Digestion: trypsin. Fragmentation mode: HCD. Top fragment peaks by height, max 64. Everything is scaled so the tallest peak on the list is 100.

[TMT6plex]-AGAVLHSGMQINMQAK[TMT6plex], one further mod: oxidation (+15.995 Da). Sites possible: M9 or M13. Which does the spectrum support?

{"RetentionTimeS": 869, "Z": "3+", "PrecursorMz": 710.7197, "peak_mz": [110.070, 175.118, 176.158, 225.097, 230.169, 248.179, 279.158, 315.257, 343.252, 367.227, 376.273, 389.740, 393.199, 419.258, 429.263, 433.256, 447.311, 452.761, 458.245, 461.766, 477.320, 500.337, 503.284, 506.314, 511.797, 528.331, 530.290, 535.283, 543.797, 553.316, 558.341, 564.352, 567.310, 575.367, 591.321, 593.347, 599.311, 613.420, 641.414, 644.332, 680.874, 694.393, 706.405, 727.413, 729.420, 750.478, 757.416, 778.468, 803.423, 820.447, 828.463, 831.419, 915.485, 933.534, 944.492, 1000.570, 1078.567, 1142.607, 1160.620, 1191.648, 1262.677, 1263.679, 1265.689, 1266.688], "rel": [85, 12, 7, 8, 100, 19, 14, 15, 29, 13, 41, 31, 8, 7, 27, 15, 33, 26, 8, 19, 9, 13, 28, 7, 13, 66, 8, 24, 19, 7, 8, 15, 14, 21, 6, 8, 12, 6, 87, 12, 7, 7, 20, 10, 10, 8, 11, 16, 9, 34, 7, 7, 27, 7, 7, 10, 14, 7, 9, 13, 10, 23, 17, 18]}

The observation of b9^2 at 535.283, y4 at 706.405 and y5 at 820.447 is consistent with M9 and inconsistent with M13. The peptide is [TMT6plex]-AGAVLHSGM[Oxidation]QINMQAK[TMT6plex], with the modification on M9.

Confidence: secure, 99%
Peak annotations: 230.17 whole tag, 641.41 b5, 110.07 H immonium, 528.33 b4, 376.27 y1, 820.45 y5, 447.31 y2, 389.74 b6^2, 429.26 b3, 452.76 b8-H2O^2, 535.28 b9^2, 575.37 y3, 706.41 y4, 461.77 b8^2, 778.47 b6, 433.26 b7^2, 500.34 a4, 599.31 b10^2, 803.42 y5-NH3, 750.48 a6, 225.10 int(HS), 558.34 y3-NH3, 933.53 y6, 613.42 a5